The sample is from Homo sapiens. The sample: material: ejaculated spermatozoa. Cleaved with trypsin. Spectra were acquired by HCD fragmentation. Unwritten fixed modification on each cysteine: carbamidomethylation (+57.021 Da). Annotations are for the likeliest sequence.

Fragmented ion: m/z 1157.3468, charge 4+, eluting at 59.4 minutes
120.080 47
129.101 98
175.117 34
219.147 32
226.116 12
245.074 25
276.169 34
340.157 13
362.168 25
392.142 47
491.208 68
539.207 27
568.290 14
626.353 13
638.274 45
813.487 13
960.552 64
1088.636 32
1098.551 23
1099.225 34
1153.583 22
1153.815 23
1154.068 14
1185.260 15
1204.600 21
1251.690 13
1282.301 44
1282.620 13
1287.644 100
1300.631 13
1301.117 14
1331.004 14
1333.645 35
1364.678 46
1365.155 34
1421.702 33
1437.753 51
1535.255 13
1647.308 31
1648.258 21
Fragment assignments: {"y1": 175.117, "y7": 813.487, "y8": 960.552, "y9": 1088.636, "y10": 1251.690, "y10++": 626.353, "y12": 1437.753, "y21++": 1300.631, "y22++": 1364.678, "y27+++": 1098.551, "y32+++": 1287.644, "b3": 362.168, "b4": 491.208, "b5": 638.274, "b10": 1204.600, "b11": 1333.645, "a2": 219.147, "int PQ": 226.116, "int DE": 245.074, "int FK": 276.169, "int PQN": 340.157, "int FDE": 392.142, "int FDEF": 539.207, "int PLVEE": 568.290, "F immonium": 120.080}
Suggested sequence: VFDEFKPLVEEPQNLIKQN[Deamidated]CELFEQLGEYKFQNALLVR [uncertain] / VFDEFKPLVEEPQNLIKQ[Deamidated]NCELFEQLGEYKFQNALLVR [outside chance] / VFDEFKPLVEEPQNLIKQNCELFEQ[Deamidated]LGEYKFQNALLVR [outside chance]
From protein: Albumin (ALB, P02768)